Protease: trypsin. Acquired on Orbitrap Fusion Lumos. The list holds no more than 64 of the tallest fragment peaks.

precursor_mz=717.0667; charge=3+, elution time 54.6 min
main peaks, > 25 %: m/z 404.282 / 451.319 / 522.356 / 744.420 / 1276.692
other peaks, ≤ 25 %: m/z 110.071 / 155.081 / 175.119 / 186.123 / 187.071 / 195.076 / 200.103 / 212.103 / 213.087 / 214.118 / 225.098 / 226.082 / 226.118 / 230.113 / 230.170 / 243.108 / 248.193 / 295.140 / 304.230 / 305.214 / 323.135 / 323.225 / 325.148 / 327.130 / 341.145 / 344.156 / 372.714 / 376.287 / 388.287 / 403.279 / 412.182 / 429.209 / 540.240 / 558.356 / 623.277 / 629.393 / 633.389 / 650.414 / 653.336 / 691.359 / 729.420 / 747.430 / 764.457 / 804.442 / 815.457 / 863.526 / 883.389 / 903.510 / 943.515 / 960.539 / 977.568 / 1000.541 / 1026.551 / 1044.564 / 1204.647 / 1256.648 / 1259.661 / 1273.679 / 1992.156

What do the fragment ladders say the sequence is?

Taking the precursor at m/z 717.0667 with its charge of 3+, we get a neutral mass of 2148.178 Da.

y fragments, read from the C-terminus, starting with one water and one proton (19.018):
y1 451.319: +432.301 = K(+304.21)
y2 522.356: +71.037 = A
y3 650.414: +128.058 = Q
y4 764.457: +114.043 = N
y5 863.526: +99.069 = V
y6 977.568: +114.042 = N
Intact peptide (MH+) less the final y ion: 1171.62 = a gap (residues unknown)

b-ion series, N-terminus onward, starting at 1.007 (a proton):
b1 404.282: +403.275 = V with the terminal +304.21
b3 558.356: +154.074 = a gap, perhaps G + P
b4 629.393: +71.037 = A
b5 744.420: +115.027 = D
b6 815.457: +71.037 = A
b7 943.515: +128.058 = Q
b8 1044.564: +101.049 = T

b 1044.564 plus y 977.568 differs from the neutral mass plus two protons by 128.06 = Q

So far the sequence reads (tmtpro)-V<gap 154.074>ADAQTQNVNQAK(tmtpro), with masses in place of the unread parts.

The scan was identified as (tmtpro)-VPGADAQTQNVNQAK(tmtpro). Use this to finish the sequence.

PG accounts for the 154.074 gap (calc. 154.074).
The peptide's calculated mass is 2148.178 Da.

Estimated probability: 99%
Annotated peaks: int. PG (155.08) | int. NV-CO (186.12) | int. AD (187.07) | int. AQ (200.10) | int. QT-H2O (212.10) | int. NV (214.12) | int. PGA (226.12) | int. QT (230.11) | int. QN (243.11) | tag ion (305.21) | int. PGAD (341.15) | int. TQN (344.16) | a1 (376.29) | b1 (404.28) | int. PGADA (412.18) | int. AQTQ (429.21) | y1 (451.32) | y2 (522.36) | int. PGADAQ (540.24) | b3 (558.36) | b4 (629.39) | y3-NH3 (633.39) | y3 (650.41) | b5 (744.42) | y4-NH3 (747.43) | y4 (764.46) | b6 (815.46) | y5 (863.53) | b7 (943.52) | y6-NH3 (960.54) | y6 (977.57) | b8-H2O (1026.55) | b8 (1044.56)